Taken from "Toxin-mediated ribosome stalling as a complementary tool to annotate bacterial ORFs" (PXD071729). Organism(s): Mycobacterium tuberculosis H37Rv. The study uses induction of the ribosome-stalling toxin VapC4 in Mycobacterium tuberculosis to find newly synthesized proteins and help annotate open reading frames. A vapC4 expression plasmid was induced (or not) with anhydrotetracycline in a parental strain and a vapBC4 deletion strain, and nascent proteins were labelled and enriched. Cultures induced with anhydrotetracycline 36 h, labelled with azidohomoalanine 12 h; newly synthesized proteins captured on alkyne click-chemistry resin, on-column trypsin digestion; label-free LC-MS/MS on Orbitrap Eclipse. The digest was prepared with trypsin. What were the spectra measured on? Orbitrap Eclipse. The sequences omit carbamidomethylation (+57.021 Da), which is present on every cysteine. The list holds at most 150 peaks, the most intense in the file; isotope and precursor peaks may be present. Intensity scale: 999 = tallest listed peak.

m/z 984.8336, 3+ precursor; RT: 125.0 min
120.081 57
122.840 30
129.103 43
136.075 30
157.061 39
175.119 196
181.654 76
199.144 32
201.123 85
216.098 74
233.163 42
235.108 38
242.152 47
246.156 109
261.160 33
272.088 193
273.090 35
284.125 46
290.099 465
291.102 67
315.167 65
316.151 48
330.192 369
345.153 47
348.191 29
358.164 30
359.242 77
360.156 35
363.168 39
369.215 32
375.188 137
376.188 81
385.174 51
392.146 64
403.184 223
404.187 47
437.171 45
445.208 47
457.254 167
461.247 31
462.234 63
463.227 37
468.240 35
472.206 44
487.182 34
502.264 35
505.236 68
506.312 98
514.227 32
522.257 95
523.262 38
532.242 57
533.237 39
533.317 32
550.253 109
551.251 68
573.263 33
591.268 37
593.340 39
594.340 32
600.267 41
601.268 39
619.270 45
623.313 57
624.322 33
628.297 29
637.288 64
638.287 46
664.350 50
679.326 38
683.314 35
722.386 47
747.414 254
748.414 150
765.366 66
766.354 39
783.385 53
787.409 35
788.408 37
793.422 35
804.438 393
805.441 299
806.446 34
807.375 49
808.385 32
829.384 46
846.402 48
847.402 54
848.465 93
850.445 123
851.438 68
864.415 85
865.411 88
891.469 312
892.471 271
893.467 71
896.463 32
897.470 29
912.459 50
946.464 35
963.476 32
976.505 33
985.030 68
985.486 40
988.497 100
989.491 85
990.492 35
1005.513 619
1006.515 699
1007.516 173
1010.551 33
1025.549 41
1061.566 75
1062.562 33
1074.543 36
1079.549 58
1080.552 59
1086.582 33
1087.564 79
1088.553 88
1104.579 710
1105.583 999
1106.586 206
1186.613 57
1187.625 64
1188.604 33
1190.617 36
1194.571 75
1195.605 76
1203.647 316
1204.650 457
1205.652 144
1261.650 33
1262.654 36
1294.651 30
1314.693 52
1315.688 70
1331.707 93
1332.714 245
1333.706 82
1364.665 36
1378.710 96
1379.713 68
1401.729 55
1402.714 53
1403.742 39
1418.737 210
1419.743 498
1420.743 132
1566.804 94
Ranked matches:
1. TDQKLPDIYIAM(+15.99)GQTAENVAIMTGISR - 0.90
Molecular formula: C126H210N34O43S2 | Monoisotopic mass: 2951.4732 Da | Matched intensity: 6% | Backbone bonds with an ion: 9 of 26 | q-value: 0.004 | Protein: Probable beta-ketoacyl CoA thiolase FadA3 (fadA3, O53422) | Location: 161-187 | Order not shown by the fragments: T1-Y9, A11-T15, N18-V19, M22-S26
Explained peaks: 175.119 -> y1 +R; 664.350 -> y6; 848.465 -> y8 +AI; 1061.566 -> y10 +NV; 1190.617 -> y11 +E; 1261.650 -> y12 +A; 1074.543 -> b9; 1187.625 -> b10 +I; 846.402 -> b15^2; 946.464 -> b17^2 +AE; 1088.553 -> b20^2 +NVA; 1079.549 -> b20-H2O^2; 136.075 -> imm(Y); 1062.562 -> y10 13C; 1262.654 -> y12 13C
Likely also present: SSDLFSQVVNSGPGSFLAR [z=2] - 246.156 -> y2; 290.099 -> b3; 359.242 -> y3; 403.184 -> b4; 550.253 -> b5; 593.340 -> y5; 747.414 -> y7; 804.438 -> y8; 891.469 -> y9; 963.476 -> b9; 1005.513 -> y10; 1104.579 -> y11; 1203.647 -> y12; 1331.707 -> y13; 1418.737 -> y14